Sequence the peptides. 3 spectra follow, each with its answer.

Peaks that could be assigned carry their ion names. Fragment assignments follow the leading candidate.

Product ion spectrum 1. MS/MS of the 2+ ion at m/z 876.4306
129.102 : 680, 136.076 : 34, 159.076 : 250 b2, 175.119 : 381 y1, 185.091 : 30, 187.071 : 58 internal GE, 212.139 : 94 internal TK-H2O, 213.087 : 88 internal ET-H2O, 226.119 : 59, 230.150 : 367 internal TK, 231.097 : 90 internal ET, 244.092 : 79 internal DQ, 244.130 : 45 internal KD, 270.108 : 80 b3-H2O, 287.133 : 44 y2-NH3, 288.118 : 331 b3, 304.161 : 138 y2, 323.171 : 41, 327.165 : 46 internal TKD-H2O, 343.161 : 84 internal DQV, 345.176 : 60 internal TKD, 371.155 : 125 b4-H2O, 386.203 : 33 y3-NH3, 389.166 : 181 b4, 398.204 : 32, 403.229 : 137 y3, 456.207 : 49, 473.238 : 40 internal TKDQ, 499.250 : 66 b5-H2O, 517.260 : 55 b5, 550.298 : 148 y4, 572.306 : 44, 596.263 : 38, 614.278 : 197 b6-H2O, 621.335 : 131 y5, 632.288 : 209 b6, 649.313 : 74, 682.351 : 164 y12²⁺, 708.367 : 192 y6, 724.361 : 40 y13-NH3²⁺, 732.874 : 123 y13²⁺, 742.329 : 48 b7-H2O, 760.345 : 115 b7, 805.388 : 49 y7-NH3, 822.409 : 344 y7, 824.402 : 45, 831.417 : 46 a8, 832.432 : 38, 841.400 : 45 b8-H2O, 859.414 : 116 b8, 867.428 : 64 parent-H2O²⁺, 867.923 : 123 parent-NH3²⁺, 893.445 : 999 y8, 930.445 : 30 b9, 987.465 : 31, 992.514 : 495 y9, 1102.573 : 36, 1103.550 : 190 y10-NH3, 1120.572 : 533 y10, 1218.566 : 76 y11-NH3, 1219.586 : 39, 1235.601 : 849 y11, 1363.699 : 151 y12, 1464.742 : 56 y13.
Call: TGETKDQVANSAFVER
Chance of being right: 0.99
Modifications: none
Elemental formula: C73H118N22O28
Error: -1.1 ppm
From protein: Heat shock protein HSP 90-alpha (HSP90AA1, P07900)
Organism: Homo sapiens
Order not fixed by the main ion series: T1-G2

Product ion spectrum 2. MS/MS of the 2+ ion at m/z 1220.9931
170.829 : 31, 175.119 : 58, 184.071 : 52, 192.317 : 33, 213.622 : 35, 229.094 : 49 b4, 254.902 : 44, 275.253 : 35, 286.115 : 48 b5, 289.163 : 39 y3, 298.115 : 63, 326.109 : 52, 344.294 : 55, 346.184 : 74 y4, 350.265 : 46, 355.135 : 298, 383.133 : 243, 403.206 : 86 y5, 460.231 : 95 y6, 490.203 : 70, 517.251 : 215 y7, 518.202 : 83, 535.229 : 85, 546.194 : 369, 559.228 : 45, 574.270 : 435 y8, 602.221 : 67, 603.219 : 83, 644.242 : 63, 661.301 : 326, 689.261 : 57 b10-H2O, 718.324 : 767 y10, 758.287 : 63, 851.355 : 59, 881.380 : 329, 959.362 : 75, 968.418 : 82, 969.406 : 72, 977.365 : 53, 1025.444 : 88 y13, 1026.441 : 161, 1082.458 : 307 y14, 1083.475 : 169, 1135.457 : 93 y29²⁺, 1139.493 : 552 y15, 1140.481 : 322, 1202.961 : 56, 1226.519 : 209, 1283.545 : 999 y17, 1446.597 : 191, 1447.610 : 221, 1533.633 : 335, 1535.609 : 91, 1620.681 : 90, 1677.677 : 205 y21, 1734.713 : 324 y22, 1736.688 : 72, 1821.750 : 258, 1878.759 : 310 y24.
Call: GGGGGGYGSGGSSYGSGGGSYGSGGGGGGGRG
Chance of being right: 0.85
Runners-up: GGGGGGYGSGGSSGYSGGGSYGSGGGGGGGRG 0.05
These differ by one swap of neighbours.
Modifications: none
Elemental formula: C95H137N35O42
Error: +2.3 ppm
From protein: Keratin, type II cytoskeletal 1 (KRT1, P04264)
Organism: Homo sapiens
Order not fixed by the main ion series: G6-G8, S9-G10, S12-G15, S16-G17, S20-G22, S23-G24, G30-G32

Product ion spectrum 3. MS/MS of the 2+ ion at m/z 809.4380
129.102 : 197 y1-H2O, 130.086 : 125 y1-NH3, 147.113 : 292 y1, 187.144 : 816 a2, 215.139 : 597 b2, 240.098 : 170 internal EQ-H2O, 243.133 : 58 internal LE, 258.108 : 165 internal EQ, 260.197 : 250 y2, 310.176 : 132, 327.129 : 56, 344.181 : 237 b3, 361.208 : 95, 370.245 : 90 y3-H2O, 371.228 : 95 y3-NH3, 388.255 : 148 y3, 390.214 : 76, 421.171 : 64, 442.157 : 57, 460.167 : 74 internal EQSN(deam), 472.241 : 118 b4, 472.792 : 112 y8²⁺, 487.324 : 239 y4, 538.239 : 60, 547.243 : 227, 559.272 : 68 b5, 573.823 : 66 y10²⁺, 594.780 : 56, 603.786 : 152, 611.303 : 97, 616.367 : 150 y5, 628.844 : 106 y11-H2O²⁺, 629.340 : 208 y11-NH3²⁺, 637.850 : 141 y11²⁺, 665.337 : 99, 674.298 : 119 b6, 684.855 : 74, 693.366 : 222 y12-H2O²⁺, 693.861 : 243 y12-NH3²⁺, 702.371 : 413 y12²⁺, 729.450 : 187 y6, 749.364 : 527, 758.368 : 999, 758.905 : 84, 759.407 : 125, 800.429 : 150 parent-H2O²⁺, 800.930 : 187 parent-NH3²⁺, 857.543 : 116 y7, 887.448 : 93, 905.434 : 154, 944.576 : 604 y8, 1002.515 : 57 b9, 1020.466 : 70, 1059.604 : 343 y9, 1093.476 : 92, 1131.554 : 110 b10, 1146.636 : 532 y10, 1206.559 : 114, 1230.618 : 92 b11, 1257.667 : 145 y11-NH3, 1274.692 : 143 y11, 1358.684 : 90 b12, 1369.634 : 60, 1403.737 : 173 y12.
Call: TLEQSN(deam)SKLEVQIK
Chance of being right: 0.99
Modifications: deamidation on N6
Elemental formula: C69H120N18O26
Error: -0.4 ppm
From protein: Keratin, type I cytoskeletal 20 (KRT20, P35900)
Organism: Homo sapiens
Order not fixed by the main ion series: T1-L2

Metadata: The sample was sourced from Homo sapiens. Frag. method: HCD.